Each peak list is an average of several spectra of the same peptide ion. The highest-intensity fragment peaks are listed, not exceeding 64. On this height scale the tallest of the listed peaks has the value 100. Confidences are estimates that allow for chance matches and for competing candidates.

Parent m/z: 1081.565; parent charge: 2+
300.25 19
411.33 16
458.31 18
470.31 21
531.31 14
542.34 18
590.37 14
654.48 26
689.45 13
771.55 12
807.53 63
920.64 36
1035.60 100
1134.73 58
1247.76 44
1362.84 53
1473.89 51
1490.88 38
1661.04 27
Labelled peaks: 531.31 = a_6, 542.34 = b_6-NH3, 654.48 = b_7-H2O, 807.53 = y_7, 920.64 = y_8, 1035.60 = y_9, 1134.73 = y_10, 1247.76 = y_11, 1362.84 = y_12, 1473.89 = y_13-NH3, 1490.88 = y_13, 1661.04 = y_15
ID: LAETSGIQDLVDIDVFLDAK
How sure: very likely, 90%
Calculated mass: 2161.1154 Da | Intensity explained: 82% | Cleavages seen: 8 of 19 | Residues whose order the peaks leave open: L1-S5, G6-I7, D14-K20

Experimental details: Sample from Zea mays. The fragmentation method was HCD. MS2 resolution: low (0.5 m/z tolerance).